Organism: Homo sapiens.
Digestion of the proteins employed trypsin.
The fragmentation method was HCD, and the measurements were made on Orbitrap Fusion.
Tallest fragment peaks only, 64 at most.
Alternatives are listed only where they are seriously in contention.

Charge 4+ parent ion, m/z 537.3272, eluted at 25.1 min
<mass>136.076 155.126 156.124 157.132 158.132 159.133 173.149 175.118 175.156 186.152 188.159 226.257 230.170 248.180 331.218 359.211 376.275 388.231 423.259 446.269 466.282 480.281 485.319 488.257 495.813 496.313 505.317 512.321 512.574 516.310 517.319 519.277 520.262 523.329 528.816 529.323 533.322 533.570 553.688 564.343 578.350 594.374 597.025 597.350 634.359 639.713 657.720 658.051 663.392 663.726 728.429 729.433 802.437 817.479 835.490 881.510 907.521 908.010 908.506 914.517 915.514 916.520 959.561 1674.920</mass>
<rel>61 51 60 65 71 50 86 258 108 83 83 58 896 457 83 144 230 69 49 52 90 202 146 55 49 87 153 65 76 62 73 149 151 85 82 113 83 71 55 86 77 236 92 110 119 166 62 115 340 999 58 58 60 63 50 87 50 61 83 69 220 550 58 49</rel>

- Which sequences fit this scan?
  [TMT6plex]-EEK[TMT6plex]NPVK[TMT6plex]EEK[TMT6plex] - high

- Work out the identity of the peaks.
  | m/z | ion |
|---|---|
| 230.17 | cleaved tag |
| 331.22 | a1 |
| 359.21 | b1 |
| 376.28 | y1 |
| 423.26 | b3(2+) |
| 480.28 | b4(2+) |
| 488.26 | b2 |
| 496.31 | y4(2+) |
| 505.32 | y2 |
| 528.82 | b5(2+) |
| 553.69 | y8(3+) |
| 578.35 | b6(2+) |
| 594.37 | y6(2+) |
| 634.36 | y3 |
| 959.56 | b4 |

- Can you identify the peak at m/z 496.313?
  The peak at m/z 496.313 belongs to y4(2+), i.e. the last 4 residues (KEEK), charge 2+.

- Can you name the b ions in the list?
  b1, b2, b3, b4, b5 and b6.

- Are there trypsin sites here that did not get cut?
  The enzyme failed to cut after K3 and K7, giving a count of 2.